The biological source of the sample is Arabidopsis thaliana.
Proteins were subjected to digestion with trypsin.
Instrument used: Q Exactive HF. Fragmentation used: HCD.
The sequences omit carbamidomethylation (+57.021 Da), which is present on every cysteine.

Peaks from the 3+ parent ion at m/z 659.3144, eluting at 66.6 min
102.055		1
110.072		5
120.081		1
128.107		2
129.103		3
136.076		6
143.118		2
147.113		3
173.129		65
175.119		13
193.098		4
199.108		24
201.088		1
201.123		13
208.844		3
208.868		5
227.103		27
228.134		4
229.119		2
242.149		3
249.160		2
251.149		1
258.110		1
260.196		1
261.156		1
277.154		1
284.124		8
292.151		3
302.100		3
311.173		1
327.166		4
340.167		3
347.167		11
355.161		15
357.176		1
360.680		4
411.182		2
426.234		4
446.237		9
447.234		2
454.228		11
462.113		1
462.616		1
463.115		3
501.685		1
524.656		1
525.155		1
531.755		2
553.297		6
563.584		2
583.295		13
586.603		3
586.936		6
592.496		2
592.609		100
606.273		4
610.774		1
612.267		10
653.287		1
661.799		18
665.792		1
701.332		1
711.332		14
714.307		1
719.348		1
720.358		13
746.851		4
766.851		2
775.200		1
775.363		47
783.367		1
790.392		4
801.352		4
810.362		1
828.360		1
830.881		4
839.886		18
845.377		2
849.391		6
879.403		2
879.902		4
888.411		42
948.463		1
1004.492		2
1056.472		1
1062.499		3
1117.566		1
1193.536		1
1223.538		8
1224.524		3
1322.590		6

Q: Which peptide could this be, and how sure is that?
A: SIPEGAVVCN[Deamidated]VEHHVGDR
Estimated confidence: 98%

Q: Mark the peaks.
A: 175.119: y(1), 347.167: y(3), 446.237: y(4), 583.295: y(5), 292.151: y(5)²⁺, 720.358: y(6), 360.680: y(6)²⁺, 849.391: y(7), 948.463: y(8), 612.267: y(10)²⁺, 1322.590: y(11), 661.799: y(11)²⁺, 711.332: y(12)²⁺, 746.851: y(13)²⁺, 775.363: y(14)²⁺, 839.886: y(15)²⁺, 888.411: y(16)²⁺, 592.609: y(16)³⁺, 201.123: b(2), 653.287: y(11)-NH3²⁺, 766.851: y(14)-NH3²⁺, 830.881: y(15)-H2O²⁺, 879.403: y(16)-H2O²⁺, 879.902: y(16)-NH3²⁺, 173.129: a(2), 199.108: int(PE-CO), 227.103: int(PE), 228.134: int(GAV), 229.119: int(VE), 258.110: int(EGA), 284.124: int(PEG), 355.161: int(PEGA), 357.176: int(EGAV), 454.228: int(PEGAV), 553.297: int(PEGAVV), 102.055: imm E, 110.072: imm H